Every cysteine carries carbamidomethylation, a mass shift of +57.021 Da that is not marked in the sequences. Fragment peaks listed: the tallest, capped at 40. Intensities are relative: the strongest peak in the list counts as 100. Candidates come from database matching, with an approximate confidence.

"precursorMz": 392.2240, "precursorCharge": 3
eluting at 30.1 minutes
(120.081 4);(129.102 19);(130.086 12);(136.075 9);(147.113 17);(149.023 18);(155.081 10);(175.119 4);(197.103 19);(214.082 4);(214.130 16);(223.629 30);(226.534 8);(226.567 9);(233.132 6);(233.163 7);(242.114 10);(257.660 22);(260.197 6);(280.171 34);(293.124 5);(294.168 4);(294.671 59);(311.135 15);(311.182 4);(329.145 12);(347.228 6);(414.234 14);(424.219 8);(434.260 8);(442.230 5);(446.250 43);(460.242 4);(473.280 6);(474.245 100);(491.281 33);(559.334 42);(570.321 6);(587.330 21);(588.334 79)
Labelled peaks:
  129.102 y1-H2O
  130.086 y1-NH3
  136.075 Imm-Y
  147.113 y1
  155.081 int. PG
  197.103 b2-NH3
  214.130 b2
  242.114 int. PGS
  260.197 y2
  294.168 b5(2+)
  294.671 y6(2+)
  311.182 b3
  329.145 int. PGSS
  347.228 y3
  434.260 y4
  442.230 int. PGSSL
  446.250 a4
  474.245 b4
  491.281 y5
  559.334 a5
  570.321 y6-H2O
  587.330 b5
  588.334 y6
Peptide: GRPYIPGSSLK [secure, 99%]
Formula: C53H87N15O15
Theoretical neutral mass: 1173.6506 Da
Mass error: -0.4 ppm
Cleavages seen: 9 of 10
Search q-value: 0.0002
Source protein: CRISPR system Cms endoribonuclease Csm3 (Ferpe_1552, H9UDM6)
Protein positions: 46-56
Organism: Fervidobacterium pennivorans
Residues the ladder does not order: G1-R2

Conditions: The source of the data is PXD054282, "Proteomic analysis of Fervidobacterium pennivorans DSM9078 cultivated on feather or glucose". Sample source (organism): Fervidobacterium pennivorans DSM 9078. Sample conditions: strain: DSM 9078; genome: CP003260. Proteolytic enzyme: trypsin. Acquisition instrument: Orbitrap Exploris 480.